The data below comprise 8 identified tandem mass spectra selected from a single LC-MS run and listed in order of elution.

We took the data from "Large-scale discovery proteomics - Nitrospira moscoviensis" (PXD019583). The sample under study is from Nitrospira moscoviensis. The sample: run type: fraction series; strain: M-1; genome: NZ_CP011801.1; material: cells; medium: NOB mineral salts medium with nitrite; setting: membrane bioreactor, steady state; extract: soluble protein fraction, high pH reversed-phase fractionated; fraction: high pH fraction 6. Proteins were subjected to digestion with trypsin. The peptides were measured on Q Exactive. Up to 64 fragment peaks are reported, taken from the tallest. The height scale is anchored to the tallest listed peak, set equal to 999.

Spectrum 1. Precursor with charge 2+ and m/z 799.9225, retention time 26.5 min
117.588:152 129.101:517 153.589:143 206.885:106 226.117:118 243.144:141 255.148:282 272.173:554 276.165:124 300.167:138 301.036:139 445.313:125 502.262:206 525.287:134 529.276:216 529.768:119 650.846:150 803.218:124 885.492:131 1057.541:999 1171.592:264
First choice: WIKNPQAMKPETR
Conf.: highly likely
Monoisotopic mass: 1597.8399 Da; Share of listed intensity explained: 59%; Order not fixed by the main ion series: W1-I2, P5-K9, P10-E11, T12-R13
Peaks accounted for:
ion	m/z
y2	276.17
y4	502.26
y9	1057.54
y9^2	529.28
y10	1171.59
b2	300.17
b4-NH3	525.29
a2	272.17
PQ internal	226.12
KN internal	243.14

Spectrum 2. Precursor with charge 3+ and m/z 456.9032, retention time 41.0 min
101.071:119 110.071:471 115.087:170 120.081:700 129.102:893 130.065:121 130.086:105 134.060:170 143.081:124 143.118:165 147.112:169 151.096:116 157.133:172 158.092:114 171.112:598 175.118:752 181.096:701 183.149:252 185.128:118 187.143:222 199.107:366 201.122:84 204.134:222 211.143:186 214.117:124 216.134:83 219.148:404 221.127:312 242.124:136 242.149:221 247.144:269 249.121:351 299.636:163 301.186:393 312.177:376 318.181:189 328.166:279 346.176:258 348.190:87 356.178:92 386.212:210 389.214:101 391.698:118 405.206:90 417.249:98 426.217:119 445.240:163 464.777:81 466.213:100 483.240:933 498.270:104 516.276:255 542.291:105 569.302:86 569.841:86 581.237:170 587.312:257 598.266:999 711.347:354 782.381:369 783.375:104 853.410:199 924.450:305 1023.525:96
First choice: LAYPAVDFSVMR
Conf.: highly likely
Monoisotopic mass: 1367.6908 Da; Share of listed intensity explained: 18%; Order not fixed by the main ion series: L1-A2, V6-M11
Peaks accounted for:
ion	m/z
y1	175.12
y7	853.41
y8	924.45
b2	185.13
b3	348.19
b4	445.24
b5	516.28
y1-NH3	158.09
b5-H2O	498.27
a2	157.13
immonium F	120.08

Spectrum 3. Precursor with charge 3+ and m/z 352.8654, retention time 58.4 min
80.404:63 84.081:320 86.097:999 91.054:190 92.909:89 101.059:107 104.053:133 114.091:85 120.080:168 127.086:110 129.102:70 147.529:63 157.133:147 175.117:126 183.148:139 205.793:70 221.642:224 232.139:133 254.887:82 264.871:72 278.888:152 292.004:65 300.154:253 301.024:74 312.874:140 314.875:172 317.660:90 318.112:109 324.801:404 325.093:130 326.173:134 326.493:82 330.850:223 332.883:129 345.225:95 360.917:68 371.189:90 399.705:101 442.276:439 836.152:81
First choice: AIDAMIPIGR
Conf.: almost certain
Monoisotopic mass: 1055.5798 Da; Share of listed intensity explained: 43%; Order not fixed by the main ion series: A1-D3, M5-I6
Peaks accounted for:
ion	m/z
y1	175.12
y2	232.14
y3	345.23
y4	442.28
y4^2	221.64
b3	300.15
b4	371.19
a2	157.13
DAM internal	318.11
immonium L/I	86.10
immonium M	104.05

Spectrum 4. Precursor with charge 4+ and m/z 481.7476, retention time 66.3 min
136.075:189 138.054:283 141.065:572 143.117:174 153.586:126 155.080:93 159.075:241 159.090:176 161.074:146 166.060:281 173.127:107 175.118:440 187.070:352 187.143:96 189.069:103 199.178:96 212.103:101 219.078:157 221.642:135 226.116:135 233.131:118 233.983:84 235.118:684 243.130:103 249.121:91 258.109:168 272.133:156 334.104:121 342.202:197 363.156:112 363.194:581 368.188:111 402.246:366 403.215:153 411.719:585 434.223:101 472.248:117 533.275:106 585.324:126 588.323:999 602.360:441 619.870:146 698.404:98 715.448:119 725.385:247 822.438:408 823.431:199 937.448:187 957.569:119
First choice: ADAM[Oxidation]LLDLKDPHWLNR
Conf.: almost certain
Monoisotopic mass: 1922.9673 Da; Share of listed intensity explained: 57%; Order not fixed by the main ion series: A1-D2, M4-L8, L14-N15
Peaks accounted for:
ion	m/z
y1	175.12
y3	402.25
y4	588.32
y5	725.39
y5^2	363.19
y6	822.44
y6^2	411.72
y7	937.45
y8^2	533.28
b2	187.07
b3	258.11
y2-NH3	272.13
y6-NH3^2	403.22
a2	159.08
AM[Oxidation] internal	219.08
PH internal	235.12
DAM[Oxidation] internal	334.10
LLD internal	342.20
immonium W	159.09

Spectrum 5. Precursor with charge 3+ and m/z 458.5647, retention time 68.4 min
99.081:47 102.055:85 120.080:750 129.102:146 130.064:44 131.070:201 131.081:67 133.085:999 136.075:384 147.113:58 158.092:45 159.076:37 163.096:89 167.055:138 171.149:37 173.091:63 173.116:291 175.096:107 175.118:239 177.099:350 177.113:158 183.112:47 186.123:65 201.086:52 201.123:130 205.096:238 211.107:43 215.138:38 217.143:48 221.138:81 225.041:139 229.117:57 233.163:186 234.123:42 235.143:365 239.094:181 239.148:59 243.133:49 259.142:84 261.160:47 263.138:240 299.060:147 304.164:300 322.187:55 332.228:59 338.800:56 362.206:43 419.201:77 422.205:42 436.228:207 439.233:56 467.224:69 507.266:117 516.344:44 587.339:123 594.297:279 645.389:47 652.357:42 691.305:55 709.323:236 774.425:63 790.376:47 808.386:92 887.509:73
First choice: GFVYVVDSANFR
Conf.: almost certain
Monoisotopic mass: 1372.6776 Da; Share of listed intensity explained: 40%; Order not fixed by the main ion series: G1-F2
Peaks accounted for:
ion	m/z
y1	175.12
y2	322.19
y3	436.23
y4	507.27
y5	594.30
y6	709.32
y7	808.39
b2	205.10
b3	304.16
b4	467.22
y1-NH3	158.09
y3-NH3	419.20
y7-H2O	790.38
a2	177.10
a4	439.23
VYV internal	362.21
immonium F	120.08
immonium Y	136.08
Probably mixed in: FIEVLEEAIGKK, charge 3, m/z 459.26; its peaks: y1 147.11, b2 261.16, y3 332.23, y5 516.34, y6 645.39, y8 887.51

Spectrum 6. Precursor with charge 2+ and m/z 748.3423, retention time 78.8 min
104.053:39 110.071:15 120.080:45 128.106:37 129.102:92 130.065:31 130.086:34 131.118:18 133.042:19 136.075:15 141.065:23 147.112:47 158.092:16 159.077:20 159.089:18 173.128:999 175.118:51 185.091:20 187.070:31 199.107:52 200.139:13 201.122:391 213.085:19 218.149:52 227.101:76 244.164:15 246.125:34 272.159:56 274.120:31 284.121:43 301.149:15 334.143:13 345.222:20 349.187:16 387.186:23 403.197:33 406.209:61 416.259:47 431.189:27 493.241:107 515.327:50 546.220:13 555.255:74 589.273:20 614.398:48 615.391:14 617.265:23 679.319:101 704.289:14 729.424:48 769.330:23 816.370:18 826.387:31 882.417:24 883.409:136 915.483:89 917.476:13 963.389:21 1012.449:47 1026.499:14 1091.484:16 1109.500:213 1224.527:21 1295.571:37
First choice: SIADPEGFWSGMAK
Conf.: almost certain
Monoisotopic mass: 1494.6813 Da; Share of listed intensity explained: 78%; Order not fixed by the main ion series: S1-I2
Peaks accounted for:
ion	m/z
y1	147.11
y2	218.15
y3	349.19
y4	406.21
y5	493.24
y6	679.32
y7	826.39
y8	883.41
y9	1012.45
y10	1109.50
y10^2	555.26
y11	1224.53
y12	1295.57
b2	201.12
b3	272.16
b4	387.19
y1-H2O	129.10
y1-NH3	130.09
y2-H2O	200.14
y10-H2O	1091.48
a2	173.13
a3	244.16
AD-CO internal	159.08
DP-CO internal	185.09
AD internal	187.07
PE-CO internal	199.11
DP internal	213.09
PE internal	227.10
ADP internal	284.12
PEGF internal	431.19
PEGFW internal	617.27
immonium M	104.05
immonium F	120.08
immonium W	159.09
Probably mixed in: KFFGEC[Carbamidomethyl]LMNAQGEDVVAGIR, charge 3, m/z 747.69; its peaks: y1 175.12, y3 345.22, y4 416.26, y5 515.33, y6 614.40, y7 729.42, b6 769.33, b7 882.42, y9 915.48

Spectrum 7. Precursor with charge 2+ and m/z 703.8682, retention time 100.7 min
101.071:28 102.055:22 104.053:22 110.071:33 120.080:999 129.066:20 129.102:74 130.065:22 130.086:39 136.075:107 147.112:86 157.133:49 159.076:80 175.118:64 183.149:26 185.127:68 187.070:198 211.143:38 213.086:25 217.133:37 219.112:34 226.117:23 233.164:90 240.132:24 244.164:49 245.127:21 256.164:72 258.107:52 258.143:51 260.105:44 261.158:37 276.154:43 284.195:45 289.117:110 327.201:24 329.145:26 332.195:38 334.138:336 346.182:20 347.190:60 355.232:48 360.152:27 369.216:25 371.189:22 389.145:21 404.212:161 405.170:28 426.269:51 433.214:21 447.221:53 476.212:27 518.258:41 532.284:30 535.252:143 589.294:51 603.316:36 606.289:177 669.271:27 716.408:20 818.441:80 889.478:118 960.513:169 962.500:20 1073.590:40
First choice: DAFIAALVAMGAEK
Conf.: almost certain
Monoisotopic mass: 1405.7275 Da; Share of listed intensity explained: 79%; Order not fixed by the main ion series: D1-A2, L7-V8
Peaks accounted for:
ion	m/z
y1	147.11
y2	276.15
y3	347.19
y4	404.21
y5	535.25
y6	606.29
y8	818.44
y9	889.48
y10	960.51
y11	1073.59
b2	187.07
b3	334.14
b4	447.22
b5	518.26
b6	589.29
y1-H2O	129.10
y1-NH3	130.09
y2-H2O	258.14
a2	159.08
GA-CO internal	101.07
GA internal	129.07
IA-CO internal	157.13
IA internal	185.13
AF internal	219.11
FI-CO internal	233.16
IAA internal	256.16
GAE internal	258.11
AMG internal	260.11
FI internal	261.16
ALV internal	284.20
AFI internal	332.20
AALV internal	355.23
MGAE internal	389.15
immonium E	102.06
immonium M	104.05
immonium F	120.08

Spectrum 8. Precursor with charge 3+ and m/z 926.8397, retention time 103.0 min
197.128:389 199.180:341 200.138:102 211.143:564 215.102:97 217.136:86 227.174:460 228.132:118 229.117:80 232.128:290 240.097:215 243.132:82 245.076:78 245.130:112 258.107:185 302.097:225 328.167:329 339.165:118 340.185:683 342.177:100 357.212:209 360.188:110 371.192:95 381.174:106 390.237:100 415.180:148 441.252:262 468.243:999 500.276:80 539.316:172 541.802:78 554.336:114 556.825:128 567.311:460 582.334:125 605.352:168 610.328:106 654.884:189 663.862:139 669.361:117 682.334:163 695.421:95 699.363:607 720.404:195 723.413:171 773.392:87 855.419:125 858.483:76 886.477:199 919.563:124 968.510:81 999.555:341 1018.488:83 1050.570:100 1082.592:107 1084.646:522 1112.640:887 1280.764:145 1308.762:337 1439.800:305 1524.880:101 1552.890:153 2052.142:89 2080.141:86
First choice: ILYPIRENIPVMLIDEGIPLEQVN
Conf.: highly likely
Monoisotopic mass: 2777.5037 Da; Share of listed intensity explained: 70%; Order not fixed by the main ion series: P4-N8, I14-I18, P19-E21, V23-N24
Peaks accounted for:
ion	m/z
y2	232.13
y3	360.19
y6	699.36
b2	227.17
b3	390.24
b8	999.56
b9	1112.64
b9^2	556.83
b10^2	605.35
b11	1308.76
b11^2	654.88
b12	1439.80
b12^2	720.40
b13	1552.89
b18	2080.14
y2-NH3	215.10
y3-H2O	342.18
y6-NH3	682.33
a2	199.18
a9	1084.65
a11	1280.76
a13	1524.88
a18	2052.14
DEG internal	302.10
PVM internal	328.17
PLE internal	340.19
LEQ internal	371.19
IDEG internal	415.18
IPVM internal	441.25
PLEQ internal	468.24
PVMLI internal	554.34
PLEQV internal	567.31
PIREN internal	610.33
PVMLID internal	669.36
PIRENI internal	723.41